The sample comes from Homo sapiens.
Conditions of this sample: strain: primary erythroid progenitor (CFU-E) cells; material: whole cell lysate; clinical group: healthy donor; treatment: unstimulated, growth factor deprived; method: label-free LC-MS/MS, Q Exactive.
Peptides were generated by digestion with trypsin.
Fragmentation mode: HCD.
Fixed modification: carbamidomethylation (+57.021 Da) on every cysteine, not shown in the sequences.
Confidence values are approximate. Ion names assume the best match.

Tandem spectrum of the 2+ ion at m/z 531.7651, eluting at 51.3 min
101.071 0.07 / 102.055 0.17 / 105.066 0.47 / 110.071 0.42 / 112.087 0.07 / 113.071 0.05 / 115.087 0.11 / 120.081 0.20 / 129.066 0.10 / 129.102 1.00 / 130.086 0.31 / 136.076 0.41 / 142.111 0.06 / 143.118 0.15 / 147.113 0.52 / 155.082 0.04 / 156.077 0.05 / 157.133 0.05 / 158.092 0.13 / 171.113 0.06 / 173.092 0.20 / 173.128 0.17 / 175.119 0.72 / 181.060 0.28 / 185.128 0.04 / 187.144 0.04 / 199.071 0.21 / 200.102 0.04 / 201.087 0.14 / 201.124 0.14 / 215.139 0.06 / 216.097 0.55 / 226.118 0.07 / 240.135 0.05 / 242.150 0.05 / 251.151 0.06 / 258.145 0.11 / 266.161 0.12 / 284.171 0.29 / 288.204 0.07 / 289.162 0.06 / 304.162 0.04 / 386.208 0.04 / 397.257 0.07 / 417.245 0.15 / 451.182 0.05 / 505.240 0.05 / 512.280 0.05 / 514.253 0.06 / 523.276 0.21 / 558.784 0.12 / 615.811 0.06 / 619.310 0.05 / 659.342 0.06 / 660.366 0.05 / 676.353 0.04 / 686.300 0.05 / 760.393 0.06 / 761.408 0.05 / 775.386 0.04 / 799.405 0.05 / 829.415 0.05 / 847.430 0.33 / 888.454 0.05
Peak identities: imm Q = 101.071, imm H = 110.071, imm F = 120.081, y1-H2O = 129.102, y1-NH3 = 130.086, y1 = 147.113, b2-NH3 = 199.071, b2 = 216.097, y2-H2O = 266.161, y2 = 284.171, y3 = 397.257, internal STFD = 451.182, y4 = 512.280, y5 = 659.342, y6 = 760.393, y7-H2O = 829.415, y7 = 847.430
Match: SQSTFDIHK
P(correct): 0.99
Modifications: none | Elemental formula: C46H71N13O16 | Theoretical neutral mass: 1061.5142 Da | Mass error: +1.4 ppm | From protein: Chromodomain-helicase-DNA-binding protein 8 (CHD8, Q9HCK8) | Position in protein: 1540-1548 | Taxon: Homo sapiens | Precursor neutral mass: 1061.516 Da